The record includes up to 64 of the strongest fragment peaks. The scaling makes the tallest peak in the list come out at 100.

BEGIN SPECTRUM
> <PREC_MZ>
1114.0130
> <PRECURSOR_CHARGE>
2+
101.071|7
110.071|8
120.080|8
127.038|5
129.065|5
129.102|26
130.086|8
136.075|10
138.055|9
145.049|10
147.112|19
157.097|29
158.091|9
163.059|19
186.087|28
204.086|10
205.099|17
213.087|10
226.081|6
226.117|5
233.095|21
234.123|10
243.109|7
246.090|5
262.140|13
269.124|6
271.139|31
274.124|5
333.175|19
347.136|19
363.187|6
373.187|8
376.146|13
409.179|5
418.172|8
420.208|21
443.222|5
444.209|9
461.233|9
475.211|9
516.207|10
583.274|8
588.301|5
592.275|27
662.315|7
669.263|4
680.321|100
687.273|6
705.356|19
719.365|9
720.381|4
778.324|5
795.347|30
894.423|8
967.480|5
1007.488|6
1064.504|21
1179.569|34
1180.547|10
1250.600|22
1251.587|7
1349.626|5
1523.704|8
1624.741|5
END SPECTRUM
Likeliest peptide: TMNAGQTC[Carbamidomethyl]IAPDYVLMQADK
Assignment confidence: 99%
Chemical formula: C93H151N25O32S3; Mass error: -0.2 ppm; Intensity explained: 44%
Peak labels: 101.071 [Imm-Q], 129.102 [y1-H2O], 130.086 [y1-NH3], 136.075 [Imm-Y], 147.112 [y1], 205.099 [a2], 233.095 [b2], 243.109 [internal NAG], 262.140 [y2], 333.175 [y3], 347.136 [b3], 373.187 [internal LMQ], 376.146 [internal PDY], 418.172 [b4], 443.222 [y4-H2O], 444.209 [y4-NH3], 461.233 [y4], 588.301 [internal PDYVL], 592.275 [y5], 687.273 [b7-NH3], 705.356 [y6], 967.480 [y8], 1064.504 [y9-H2O], 1179.569 [y10], 1250.600 [y11], 1523.704 [y13], 1624.741 [y14]

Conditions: Digested with trypsin. Data were collected on Q Exactive. These are deconvoluted peaks, so an ion of higher charge, the precursor included, can appear at its 1+ m/z.